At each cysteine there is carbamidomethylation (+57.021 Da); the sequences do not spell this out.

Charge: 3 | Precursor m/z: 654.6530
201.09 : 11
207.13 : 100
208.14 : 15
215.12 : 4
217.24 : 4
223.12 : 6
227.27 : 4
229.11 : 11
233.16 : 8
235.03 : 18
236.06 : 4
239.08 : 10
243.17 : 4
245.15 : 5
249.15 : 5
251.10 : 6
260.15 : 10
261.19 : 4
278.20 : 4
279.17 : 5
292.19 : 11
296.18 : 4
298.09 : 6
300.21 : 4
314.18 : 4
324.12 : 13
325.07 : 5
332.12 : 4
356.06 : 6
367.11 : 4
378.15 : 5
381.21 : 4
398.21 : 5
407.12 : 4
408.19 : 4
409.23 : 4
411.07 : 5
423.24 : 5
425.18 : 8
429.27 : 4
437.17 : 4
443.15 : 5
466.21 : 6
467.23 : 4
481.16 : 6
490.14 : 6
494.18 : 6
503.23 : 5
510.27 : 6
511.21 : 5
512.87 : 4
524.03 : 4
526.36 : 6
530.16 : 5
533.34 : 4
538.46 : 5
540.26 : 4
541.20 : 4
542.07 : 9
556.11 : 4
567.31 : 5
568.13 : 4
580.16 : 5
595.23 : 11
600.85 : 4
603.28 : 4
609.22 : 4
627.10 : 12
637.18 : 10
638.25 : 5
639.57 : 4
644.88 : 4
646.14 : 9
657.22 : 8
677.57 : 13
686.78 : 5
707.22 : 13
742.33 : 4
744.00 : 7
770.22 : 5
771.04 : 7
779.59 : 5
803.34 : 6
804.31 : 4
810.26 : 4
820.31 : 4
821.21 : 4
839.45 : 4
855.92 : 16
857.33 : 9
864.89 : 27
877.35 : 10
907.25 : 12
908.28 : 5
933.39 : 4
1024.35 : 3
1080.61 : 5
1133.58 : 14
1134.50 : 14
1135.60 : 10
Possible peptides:
* SFGLWHTPESYFSYLK (confident)
Calculated mass: 1960.9359 Da
Cleavages seen: 9 of 15
Protein's organism: Bacillus subtilis
Observed mass: 1960.937 Da
Order not shown by the fragments: S1-F2, L4-T7, P8-E9, L15-K16
Peak assignments: 207.13 a2 | 864.89 y14^2+ | 235.03 b2 | 1133.58 y9 | 907.25 y7 | 292.19 b3 | 260.15 y2 | 657.22 y5 | 510.27 y4 | 908.28 y7 isotope | 423.24 y3 | 820.31 y6

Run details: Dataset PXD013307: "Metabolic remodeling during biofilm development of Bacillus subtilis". Source organism: Bacillus subtilis subsp. subtilis NCIB 3610 = ATCC 6051 = DSM 10. Experimental condition: strain: NCIB 3610; material: pellicle biofilm cells; time: 28 h. Protease used: trypsin. Note that fragmentation was by HCD. The fragment scans are low resolution (about ±0.5 m/z).